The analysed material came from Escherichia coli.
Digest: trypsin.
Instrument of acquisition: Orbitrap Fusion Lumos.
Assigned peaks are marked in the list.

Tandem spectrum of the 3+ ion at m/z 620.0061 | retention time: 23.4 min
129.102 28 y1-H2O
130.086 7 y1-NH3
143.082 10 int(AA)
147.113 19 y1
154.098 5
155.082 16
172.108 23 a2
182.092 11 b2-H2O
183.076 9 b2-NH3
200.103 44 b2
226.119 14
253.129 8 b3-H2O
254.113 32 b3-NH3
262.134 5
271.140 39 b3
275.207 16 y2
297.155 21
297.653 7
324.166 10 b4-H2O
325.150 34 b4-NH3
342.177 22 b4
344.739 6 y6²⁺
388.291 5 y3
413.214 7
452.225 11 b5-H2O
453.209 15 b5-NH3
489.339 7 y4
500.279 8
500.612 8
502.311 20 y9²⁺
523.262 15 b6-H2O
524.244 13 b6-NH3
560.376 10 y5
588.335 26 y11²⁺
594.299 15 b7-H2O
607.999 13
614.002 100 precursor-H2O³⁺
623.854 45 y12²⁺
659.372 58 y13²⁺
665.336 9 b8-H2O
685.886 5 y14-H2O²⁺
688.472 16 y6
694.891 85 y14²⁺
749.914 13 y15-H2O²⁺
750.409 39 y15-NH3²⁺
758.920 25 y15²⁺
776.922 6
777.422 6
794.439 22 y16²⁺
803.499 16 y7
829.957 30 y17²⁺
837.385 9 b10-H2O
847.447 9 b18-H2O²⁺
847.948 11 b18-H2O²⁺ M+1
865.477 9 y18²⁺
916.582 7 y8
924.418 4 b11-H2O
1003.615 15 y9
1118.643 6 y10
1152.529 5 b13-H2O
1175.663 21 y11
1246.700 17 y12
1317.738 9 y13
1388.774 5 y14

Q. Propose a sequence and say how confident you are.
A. QAAAQAAAGDSLDKATLKK
Posterior probability: 99%
Close rivals: none in contention

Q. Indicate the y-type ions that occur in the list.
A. y1, y2, y3, y4, y5, y6, y7, y8, y9, y10, y11, y12, y13, y14, y15, y16, y17 and y18.